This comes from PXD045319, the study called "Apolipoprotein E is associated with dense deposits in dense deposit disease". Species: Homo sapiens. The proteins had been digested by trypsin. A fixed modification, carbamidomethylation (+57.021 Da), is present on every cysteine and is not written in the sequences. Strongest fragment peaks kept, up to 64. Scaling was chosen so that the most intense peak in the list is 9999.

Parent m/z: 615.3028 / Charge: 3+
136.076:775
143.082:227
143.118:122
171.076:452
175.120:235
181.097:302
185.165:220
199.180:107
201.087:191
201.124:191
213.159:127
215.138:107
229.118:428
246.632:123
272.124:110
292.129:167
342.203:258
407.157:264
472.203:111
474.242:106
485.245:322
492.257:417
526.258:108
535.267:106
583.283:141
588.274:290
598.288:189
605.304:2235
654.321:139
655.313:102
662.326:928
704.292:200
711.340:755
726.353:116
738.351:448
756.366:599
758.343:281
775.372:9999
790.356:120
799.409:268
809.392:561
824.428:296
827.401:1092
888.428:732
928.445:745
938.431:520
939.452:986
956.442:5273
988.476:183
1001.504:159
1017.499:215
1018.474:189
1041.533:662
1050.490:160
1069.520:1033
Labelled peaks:
mz,ion
175.120,y1
492.257,y4
246.632,y4 2+
605.304,y5
662.326,y6
775.372,y7
1017.499,y9
485.245,b5
598.288,b6
655.313,b7
756.366,b8
827.401,b9
956.442,b10
1069.520,b11
535.267,b11 2+
588.274,y5-NH3
758.343,y7-NH3
738.351,b8-H2O
809.392,b9-H2O
938.431,b10-H2O
526.258,b11-H2O 2+
583.283,b12-NH3 2+
799.409,a9
928.445,a10
1041.533,a11
143.082,int(P[Oxidation]G-CO)
171.076,int(P[Oxidation]G)
201.087,int(AE)
272.124,int(P[Oxidation]GT)
472.203,int(P[Oxidation]GTAE)
Candidate peptides:
* GRP[Oxidation]GTP[Oxidation]GTAEIP[Oxidation]GP[Oxidation]P[Oxidation]GFR (prob. 70%)
Observed mass: 1842.887 Da